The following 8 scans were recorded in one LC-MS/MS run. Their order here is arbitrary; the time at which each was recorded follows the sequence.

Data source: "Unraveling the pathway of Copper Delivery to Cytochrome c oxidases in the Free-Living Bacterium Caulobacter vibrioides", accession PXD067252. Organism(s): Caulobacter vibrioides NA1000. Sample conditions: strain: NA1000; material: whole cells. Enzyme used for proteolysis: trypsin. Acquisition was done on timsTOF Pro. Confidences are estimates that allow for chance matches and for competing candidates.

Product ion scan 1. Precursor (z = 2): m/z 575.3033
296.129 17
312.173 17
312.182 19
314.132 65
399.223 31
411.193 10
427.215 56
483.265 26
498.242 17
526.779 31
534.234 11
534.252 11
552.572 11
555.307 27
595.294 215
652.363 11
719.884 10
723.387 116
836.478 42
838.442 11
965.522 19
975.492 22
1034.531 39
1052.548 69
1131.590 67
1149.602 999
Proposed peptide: PSEIKPGEHR (prob. 0.99)
Peak labels:
296.129 17 b3-H2O+
312.173 17 ?
312.182 19 y2+
314.132 65 b3+
399.223 31 a4+
411.193 10 ?
427.215 56 b4+
483.265 26 y8++
498.242 17 y4+
526.779 31 y9++
534.234 11 ?
534.252 11 ?
552.572 11 ?
555.307 27 b5+
595.294 215 y5+
652.363 11 b6+
719.884 10 ?
723.387 116 y6+
836.478 42 y7+
838.442 11 b8+
965.522 19 y8+
975.492 22 b9+
1034.531 39 y9-H2O+
1052.548 69 y9+
1131.590 67 ?
1149.602 999 precursor+
Retention time: 20.6 min

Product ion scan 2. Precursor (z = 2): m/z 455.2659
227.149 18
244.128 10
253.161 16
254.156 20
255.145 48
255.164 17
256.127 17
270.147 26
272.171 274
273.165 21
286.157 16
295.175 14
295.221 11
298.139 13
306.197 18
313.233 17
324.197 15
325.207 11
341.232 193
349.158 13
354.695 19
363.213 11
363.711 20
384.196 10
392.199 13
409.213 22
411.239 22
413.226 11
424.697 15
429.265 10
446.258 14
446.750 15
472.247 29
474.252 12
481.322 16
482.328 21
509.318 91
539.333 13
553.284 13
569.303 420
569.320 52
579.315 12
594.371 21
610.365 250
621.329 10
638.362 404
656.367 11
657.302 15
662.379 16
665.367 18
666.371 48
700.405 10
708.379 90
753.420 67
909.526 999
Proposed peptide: ALRPAEPR (prob. 0.99)
Peak labels:
227.149 18 ?
244.128 10 ?
253.161 16 ?
254.156 20 ?
255.145 48 y2-NH3+
255.164 17 b5++
256.127 17 ?
270.147 26 ?
272.171 274 y2+
273.165 21 ?
286.157 16 ?
295.175 14 ?
295.221 11 ?
298.139 13 int(PAE)
306.197 18 ?
313.233 17 a3+
324.197 15 b3-NH3+
325.207 11 ?
341.232 193 b3+
349.158 13 ?
354.695 19 y6-NH3++
363.213 11 y6++
363.711 20 ?
384.196 10 ?
392.199 13 ?
409.213 22 ?
411.239 22 y7-NH3++
413.226 11 ?
424.697 15 ?
429.265 10 ?
446.258 14 precursor-H2O++
446.750 15 precursor-NH3++
472.247 29 y4+
474.252 12 ?
481.322 16 a5+
482.328 21 ?
509.318 91 b5+
539.333 13 ?
553.284 13 ?
569.303 420 y5+
569.320 52 ?
579.315 12 ?
594.371 21 ?
610.365 250 a6+
621.329 10 b6-NH3+
638.362 404 b6+
656.367 11 ?
657.302 15 ?
662.379 16 ?
665.367 18 ?
666.371 48 ?
700.405 10 ?
708.379 90 y6-NH3+
753.420 67 ?
909.526 999 precursor+
Retention time: 21.1 min

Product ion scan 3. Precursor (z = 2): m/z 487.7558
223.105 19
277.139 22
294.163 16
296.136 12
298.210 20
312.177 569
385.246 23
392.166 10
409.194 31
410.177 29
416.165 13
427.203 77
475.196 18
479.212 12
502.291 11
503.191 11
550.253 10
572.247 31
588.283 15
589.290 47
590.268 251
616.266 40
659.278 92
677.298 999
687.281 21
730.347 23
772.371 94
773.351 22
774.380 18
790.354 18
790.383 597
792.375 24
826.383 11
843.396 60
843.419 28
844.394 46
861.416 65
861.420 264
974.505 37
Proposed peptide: LALSYDHR (prob. 0.99)
Peak labels:
223.105 19 ?
277.139 22 ?
294.163 16 ?
296.136 12 ?
298.210 20 b3+
312.177 569 y2+
385.246 23 b4+
392.166 10 ?
409.194 31 y3-H2O+
410.177 29 y3-NH3+
416.165 13 ?
427.203 77 y3+
475.196 18 ?
479.212 12 int(LSYD)
502.291 11 ?
503.191 11 int(SYDH)
550.253 10 ?
572.247 31 ?
588.283 15 ?
589.290 47 ?
590.268 251 y4+
616.266 40 ?
659.278 92 ?
677.298 999 y5+
687.281 21 ?
730.347 23 ?
772.371 94 y6-H2O+
773.351 22 y6-NH3+
774.380 18 ?
790.354 18 ?
790.383 597 y6+
792.375 24 ?
826.383 11 ?
843.396 60 ?
843.419 28 ?
844.394 46 y7-NH3+
861.416 65 ?
861.420 264 y7+
974.505 37 precursor+
Retention time: 22.1 min

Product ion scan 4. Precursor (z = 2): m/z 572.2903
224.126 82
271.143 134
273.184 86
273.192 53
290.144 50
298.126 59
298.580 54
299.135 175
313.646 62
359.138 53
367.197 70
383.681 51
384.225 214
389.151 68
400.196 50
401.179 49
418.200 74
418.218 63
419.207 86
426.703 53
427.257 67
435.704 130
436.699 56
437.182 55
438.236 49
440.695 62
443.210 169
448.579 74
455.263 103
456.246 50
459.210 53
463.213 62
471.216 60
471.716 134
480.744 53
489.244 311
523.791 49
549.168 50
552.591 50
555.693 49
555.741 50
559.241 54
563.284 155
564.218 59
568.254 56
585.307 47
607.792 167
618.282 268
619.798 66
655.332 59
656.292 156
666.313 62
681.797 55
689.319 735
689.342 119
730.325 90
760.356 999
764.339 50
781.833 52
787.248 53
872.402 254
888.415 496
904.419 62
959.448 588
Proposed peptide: LAAQAAEAAGDR (prob. 0.99)
Peak labels:
224.126 82 ?
271.143 134 ?
273.184 86 ?
273.192 53 ?
290.144 50 y2+
298.126 59 ?
298.580 54 ?
299.135 175 ?
313.646 62 ?
359.138 53 ?
367.197 70 b4-NH3+
383.681 51 ?
384.225 214 b4+
389.151 68 ?
400.196 50 y4-H2O+
401.179 49 y4-NH3+
418.200 74 y4+
418.218 63 ?
419.207 86 ?
426.703 53 ?
427.257 67 ?
435.704 130 y9-H2O++
436.699 56 ?
437.182 55 ?
438.236 49 b5-NH3+
440.695 62 ?
443.210 169 ?
448.579 74 ?
455.263 103 b5+
456.246 50 ?
459.210 53 ?
463.213 62 ?
471.216 60 ?
471.716 134 y10-NH3++
480.744 53 ?
489.244 311 y5+
523.791 49 ?
549.168 50 ?
552.591 50 ?
555.693 49 ?
555.741 50 ?
559.241 54 ?
563.284 155 precursor-H2O++
564.218 59 ?
568.254 56 ?
585.307 47 ?
607.792 167 ?
618.282 268 y6+
619.798 66 ?
655.332 59 b7+
656.292 156 ?
666.313 62 ?
681.797 55 ?
689.319 735 y7+
689.342 119 ?
730.325 90 ?
760.356 999 y8+
764.339 50 ?
781.833 52 ?
787.248 53 ?
872.402 254 ?
888.415 496 y9+
904.419 62 ?
959.448 588 y10+
Retention time: 17.7 min

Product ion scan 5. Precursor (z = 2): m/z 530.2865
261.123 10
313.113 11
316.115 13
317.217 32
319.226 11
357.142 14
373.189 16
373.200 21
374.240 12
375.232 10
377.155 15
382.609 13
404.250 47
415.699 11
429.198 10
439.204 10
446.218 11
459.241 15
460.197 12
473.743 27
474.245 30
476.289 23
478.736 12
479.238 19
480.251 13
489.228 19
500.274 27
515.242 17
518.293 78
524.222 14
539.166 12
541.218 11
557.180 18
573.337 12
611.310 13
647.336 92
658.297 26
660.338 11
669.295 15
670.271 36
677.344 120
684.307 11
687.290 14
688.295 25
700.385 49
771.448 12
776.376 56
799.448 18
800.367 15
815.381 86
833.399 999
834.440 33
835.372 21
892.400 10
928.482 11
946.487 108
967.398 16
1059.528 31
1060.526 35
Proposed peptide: LIGEENSGLK (prob. 0.99)
Peak labels:
261.123 10 ?
313.113 11 ?
316.115 13 int(GEE)
317.217 32 y3+
319.226 11 ?
357.142 14 ?
373.189 16 ?
373.200 21 ?
374.240 12 ?
375.232 10 ?
377.155 15 ?
382.609 13 ?
404.250 47 y4+
415.699 11 ?
429.198 10 int(IGEE)
439.204 10 ?
446.218 11 ?
459.241 15 ?
460.197 12 ?
473.743 27 y9++
474.245 30 y9++ isotope
476.289 23 ?
478.736 12 ?
479.238 19 ?
480.251 13 ?
489.228 19 ?
500.274 27 ?
515.242 17 ?
518.293 78 y5+
524.222 14 ?
539.166 12 ?
541.218 11 ?
557.180 18 ?
573.337 12 ?
611.310 13 ?
647.336 92 y6+
658.297 26 ?
660.338 11 ?
669.295 15 ?
670.271 36 ?
677.344 120 ?
684.307 11 ?
687.290 14 ?
688.295 25 ?
700.385 49 ?
771.448 12 ?
776.376 56 y7+
799.448 18 ?
800.367 15 ?
815.381 86 y8-H2O+
833.399 999 y8+
834.440 33 ?
835.372 21 ?
892.400 10 ?
928.482 11 y9-H2O+
946.487 108 y9+
967.398 16 ?
1059.528 31 ?
1060.526 35 ?
Retention time: 23.2 min

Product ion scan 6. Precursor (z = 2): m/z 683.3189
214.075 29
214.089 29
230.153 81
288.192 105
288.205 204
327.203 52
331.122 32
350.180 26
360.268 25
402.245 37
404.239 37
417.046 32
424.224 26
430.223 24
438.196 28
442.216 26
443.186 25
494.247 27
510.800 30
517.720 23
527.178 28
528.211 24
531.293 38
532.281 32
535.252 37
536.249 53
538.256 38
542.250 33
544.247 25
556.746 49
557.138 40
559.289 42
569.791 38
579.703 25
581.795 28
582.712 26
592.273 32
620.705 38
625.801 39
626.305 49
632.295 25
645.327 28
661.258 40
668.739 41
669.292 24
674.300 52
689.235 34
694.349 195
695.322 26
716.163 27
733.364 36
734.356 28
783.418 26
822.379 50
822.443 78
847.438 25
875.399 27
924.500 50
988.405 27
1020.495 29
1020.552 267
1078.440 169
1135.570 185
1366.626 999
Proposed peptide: DDDPTKYQDLR (prob. 0.99)
Peak labels:
214.075 29 ?
214.089 29 ?
230.153 81 ?
288.192 105 ?
288.205 204 y2+
327.203 52 int(PTK)
331.122 32 ?
350.180 26 ?
360.268 25 ?
402.245 37 ?
404.239 37 ?
417.046 32 ?
424.224 26 ?
430.223 24 ?
438.196 28 ?
442.216 26 ?
443.186 25 ?
494.247 27 ?
510.800 30 ?
517.720 23 ?
527.178 28 ?
528.211 24 ?
531.293 38 y4+
532.281 32 ?
535.252 37 int(KYQD)
536.249 53 ?
538.256 38 ?
542.250 33 ?
544.247 25 ?
556.746 49 ?
557.138 40 ?
559.289 42 y9-H2O++
569.791 38 ?
579.703 25 ?
581.795 28 ?
582.712 26 ?
592.273 32 ?
620.705 38 ?
625.801 39 y10++
626.305 49 y10++ isotope
632.295 25 ?
645.327 28 ?
661.258 40 ?
668.739 41 ?
669.292 24 ?
674.300 52 precursor-H2O++
689.235 34 ?
694.349 195 y5+
695.322 26 ?
716.163 27 ?
733.364 36 ?
734.356 28 ?
783.418 26 ?
822.379 50 ?
822.443 78 y6+
847.438 25 ?
875.399 27 ?
924.500 50 ?
988.405 27 ?
1020.495 29 ?
1020.552 267 y8+
1078.440 169 b9+
1135.570 185 y9+
1366.626 999 ?
Retention time: 24.5 min

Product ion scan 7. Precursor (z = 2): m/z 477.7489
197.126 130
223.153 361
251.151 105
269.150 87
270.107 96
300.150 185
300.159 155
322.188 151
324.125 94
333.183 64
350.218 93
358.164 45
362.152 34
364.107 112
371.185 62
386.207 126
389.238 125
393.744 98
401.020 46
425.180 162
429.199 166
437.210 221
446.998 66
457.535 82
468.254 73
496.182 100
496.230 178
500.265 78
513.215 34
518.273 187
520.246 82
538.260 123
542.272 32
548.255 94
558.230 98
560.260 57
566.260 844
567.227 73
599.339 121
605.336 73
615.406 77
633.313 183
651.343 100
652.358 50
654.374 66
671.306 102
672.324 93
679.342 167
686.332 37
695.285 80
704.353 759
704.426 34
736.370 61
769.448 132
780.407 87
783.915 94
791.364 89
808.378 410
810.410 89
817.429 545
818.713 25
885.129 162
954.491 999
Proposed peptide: HLADELEK (prob. 0.99)
Peak labels:
197.126 130 ?
223.153 361 a2+
251.151 105 b2+
269.150 87 ?
270.107 96 ?
300.150 185 ?
300.159 155 ?
322.188 151 b3+
324.125 94 ?
333.183 64 ?
350.218 93 ?
358.164 45 int(DEL)
362.152 34 ?
364.107 112 ?
371.185 62 ?
386.207 126 ?
389.238 125 y3+
393.744 98 ?
401.020 46 ?
425.180 162 ?
429.199 166 int(LADE)
437.210 221 b4+
446.998 66 ?
457.535 82 ?
468.254 73 ?
496.182 100 ?
496.230 178 ?
500.265 78 y4-H2O+
513.215 34 ?
518.273 187 y4+
520.246 82 ?
538.260 123 a5+
542.272 32 ?
548.255 94 b5-H2O+
558.230 98 ?
560.260 57 ?
566.260 844 b5+
567.227 73 ?
599.339 121 ?
605.336 73 ?
615.406 77 ?
633.313 183 y5+
651.343 100 a6+
652.358 50 ?
654.374 66 ?
671.306 102 ?
672.324 93 ?
679.342 167 b6+
686.332 37 y6-H2O+
695.285 80 ?
704.353 759 y6+
704.426 34 ?
736.370 61 ?
769.448 132 ?
780.407 87 ?
783.915 94 ?
791.364 89 ?
808.378 410 b7+
810.410 89 ?
817.429 545 y7+
818.713 25 ?
885.129 162 ?
954.491 999 precursor+
Retention time: 18.9 min

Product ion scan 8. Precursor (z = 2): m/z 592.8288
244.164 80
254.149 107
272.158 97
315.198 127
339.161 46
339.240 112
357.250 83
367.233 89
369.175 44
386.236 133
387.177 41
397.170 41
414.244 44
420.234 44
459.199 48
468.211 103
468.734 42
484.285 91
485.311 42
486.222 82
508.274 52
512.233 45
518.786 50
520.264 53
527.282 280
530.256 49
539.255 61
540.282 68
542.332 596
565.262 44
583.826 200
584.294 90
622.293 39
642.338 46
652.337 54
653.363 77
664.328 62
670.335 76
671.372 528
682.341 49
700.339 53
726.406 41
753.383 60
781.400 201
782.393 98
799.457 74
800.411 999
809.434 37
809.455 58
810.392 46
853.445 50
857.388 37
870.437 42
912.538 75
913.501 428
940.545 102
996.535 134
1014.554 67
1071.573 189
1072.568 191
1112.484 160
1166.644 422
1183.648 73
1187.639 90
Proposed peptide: IGTIEEGVAAPK (prob. 0.99)
Peak labels:
244.164 80 y2+
254.149 107 b3-H2O+
272.158 97 b3+
315.198 127 y3+
339.161 46 ?
339.240 112 ?
357.250 83 ?
367.233 89 b4-H2O+
369.175 44 ?
386.236 133 y4+
387.177 41 ?
397.170 41 ?
414.244 44 ?
420.234 44 ?
459.199 48 ?
468.211 103 ?
468.734 42 ?
484.285 91 ?
485.311 42 y5+
486.222 82 ?
508.274 52 ?
512.233 45 ?
518.786 50 ?
520.264 53 ?
527.282 280 y11-H2O++
530.256 49 ?
539.255 61 ?
540.282 68 ?
542.332 596 y6+
565.262 44 ?
583.826 200 precursor-H2O++
584.294 90 ?
622.293 39 ?
642.338 46 ?
652.337 54 ?
653.363 77 y7-H2O+
664.328 62 ?
670.335 76 ?
671.372 528 y7+
682.341 49 b7-H2O+
700.339 53 b7+
726.406 41 ?
753.383 60 ?
781.400 201 b8-H2O+
782.393 98 y8-H2O+
799.457 74 ?
800.411 999 y8+
809.434 37 ?
809.455 58 ?
810.392 46 ?
853.445 50 ?
857.388 37 ?
870.437 42 ?
912.538 75 ?
913.501 428 y9+
940.545 102 ?
996.535 134 y10-H2O+
1014.554 67 y10+
1071.573 189 y11+
1072.568 191 y11+ isotope
1112.484 160 ?
1166.644 422 ?
1183.648 73 ?
1187.639 90 ?
Retention time: 31.4 min